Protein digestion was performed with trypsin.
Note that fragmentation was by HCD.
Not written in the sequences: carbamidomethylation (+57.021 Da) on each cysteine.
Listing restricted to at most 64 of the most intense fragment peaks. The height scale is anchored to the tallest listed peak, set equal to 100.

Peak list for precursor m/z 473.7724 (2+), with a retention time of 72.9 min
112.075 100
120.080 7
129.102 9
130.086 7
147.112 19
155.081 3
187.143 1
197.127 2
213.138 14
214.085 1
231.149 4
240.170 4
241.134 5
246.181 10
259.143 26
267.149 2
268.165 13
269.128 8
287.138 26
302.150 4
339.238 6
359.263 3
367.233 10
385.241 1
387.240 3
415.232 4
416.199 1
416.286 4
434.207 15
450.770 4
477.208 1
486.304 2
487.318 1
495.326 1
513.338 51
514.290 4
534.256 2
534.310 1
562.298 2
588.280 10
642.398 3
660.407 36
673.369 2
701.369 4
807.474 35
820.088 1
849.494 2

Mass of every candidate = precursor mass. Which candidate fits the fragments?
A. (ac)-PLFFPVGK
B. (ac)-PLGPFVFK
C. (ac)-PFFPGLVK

C, peptide (ac)-PFFPGLVK.

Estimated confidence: very high, 99%
Identified fragments: y1 147.112; y2 246.181; y3 359.263; y4 416.286; y5 513.338; y6 660.407; y7 807.474; b2 287.138; b3 434.207; b5 588.280; b6 701.369; y1-H2O 129.102; y1-NH3 130.086; b2-H2O 269.128; b3-H2O 416.199; a1 112.075; a2 259.143; a6 673.369; internal-PG 155.081; internal-PGL 268.165; internal-FPG 302.150; internal-PGLV 367.233; internal-FPGL 415.232; imm F 120.080